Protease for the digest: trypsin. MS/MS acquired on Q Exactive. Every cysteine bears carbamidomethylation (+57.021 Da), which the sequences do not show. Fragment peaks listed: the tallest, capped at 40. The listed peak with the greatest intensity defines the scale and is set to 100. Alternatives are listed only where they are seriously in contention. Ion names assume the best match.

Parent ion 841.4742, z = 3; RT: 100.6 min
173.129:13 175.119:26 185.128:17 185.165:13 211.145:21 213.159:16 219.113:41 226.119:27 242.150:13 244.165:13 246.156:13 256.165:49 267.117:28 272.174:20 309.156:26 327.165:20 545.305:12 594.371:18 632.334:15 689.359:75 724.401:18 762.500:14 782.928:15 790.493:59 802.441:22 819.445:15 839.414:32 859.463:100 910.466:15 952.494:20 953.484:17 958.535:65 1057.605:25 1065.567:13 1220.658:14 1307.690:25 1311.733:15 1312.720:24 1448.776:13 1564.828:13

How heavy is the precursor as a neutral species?
Multiplying (m/z − 1.00728) by 3 gives a neutral mass of 2521.401 Da.

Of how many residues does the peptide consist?
25 amino acid residues.

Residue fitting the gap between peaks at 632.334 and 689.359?
The step is 57.025; glycine (G) has residue mass 57.021 and matches it.

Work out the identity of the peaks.
175.119 y1
246.156 y2
545.305 y5
632.334 y6
689.359 y7
802.441 y8
859.463 y9
958.535 y10
1057.605 y11
1220.658 y12
1307.690 y13
594.371 b6
790.493 b8
1448.776 b14-NH3
724.401 b14-H2O 2+
762.500 a8
185.165 int. VL-CO
211.145 int. LP
213.159 int. VL
226.119 int. PQ
242.150 int. AVA
256.165 int. VVG
309.156 int. PQT-H2O
327.165 int. PQT

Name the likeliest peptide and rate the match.
GRPAVLPVPQTVSYVVGLGSEAVAR, secure, 99%

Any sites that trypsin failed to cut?
Missed sites: 0.